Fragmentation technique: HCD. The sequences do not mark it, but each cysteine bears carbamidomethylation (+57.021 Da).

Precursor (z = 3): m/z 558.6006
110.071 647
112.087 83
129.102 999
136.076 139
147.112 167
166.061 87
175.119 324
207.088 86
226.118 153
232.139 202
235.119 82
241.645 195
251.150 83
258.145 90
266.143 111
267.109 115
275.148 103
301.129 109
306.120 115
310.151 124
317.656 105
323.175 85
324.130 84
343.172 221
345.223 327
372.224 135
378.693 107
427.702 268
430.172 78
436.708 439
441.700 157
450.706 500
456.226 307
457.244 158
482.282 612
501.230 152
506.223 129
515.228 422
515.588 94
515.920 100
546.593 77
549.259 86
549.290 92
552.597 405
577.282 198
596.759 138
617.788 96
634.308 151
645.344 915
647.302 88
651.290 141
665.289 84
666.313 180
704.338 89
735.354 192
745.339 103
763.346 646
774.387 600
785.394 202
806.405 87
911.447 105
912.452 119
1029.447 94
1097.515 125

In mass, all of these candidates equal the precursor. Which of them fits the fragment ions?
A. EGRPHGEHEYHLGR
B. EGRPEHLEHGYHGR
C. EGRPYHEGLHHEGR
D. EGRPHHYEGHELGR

EGRPHGEHEYHLGR, option A. Matched b and y ions by option: 24 for A, 5 for B, 5 for C and 10 for D.

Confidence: 99%
What each peak is: {"immonium H": 110.071, "immonium R-NH3": 112.087, "immonium Y": 136.076, "y1": 175.119, "y2": 232.139, "PH internal": 235.119, "y4^2": 241.645, "HL internal": 251.150, "EH internal": 267.109, "YH internal": 301.129, "HGE-H2O internal": 306.120, "b6^2": 317.656, "y5^2": 323.175, "HGE internal": 324.130, "b3": 343.172, "y3": 345.223, "y6-H2O^2": 378.693, "HEY internal": 430.172, "b8-H2O^2": 441.700, "b8^2": 450.706, "y7^2": 456.226, "y4": 482.282, "b9-H2O^2": 506.223, "b9^2": 515.228, "y13^3": 515.588, "y13^3 13C": 515.920, "y9^2": 549.259, "a5": 549.290, "parent-H2O^3": 552.597, "b5": 577.282, "b10^2": 596.759, "y10^2": 617.788, "b6": 634.308, "y5": 645.344, "b11^2": 665.289, "y11^2": 666.313, "y12-H2O^2": 735.354, "b7-H2O": 745.339, "b7": 763.346, "y6": 774.387, "y7": 911.447, "y7 13C": 912.452, "b9": 1029.447, "y9": 1097.515}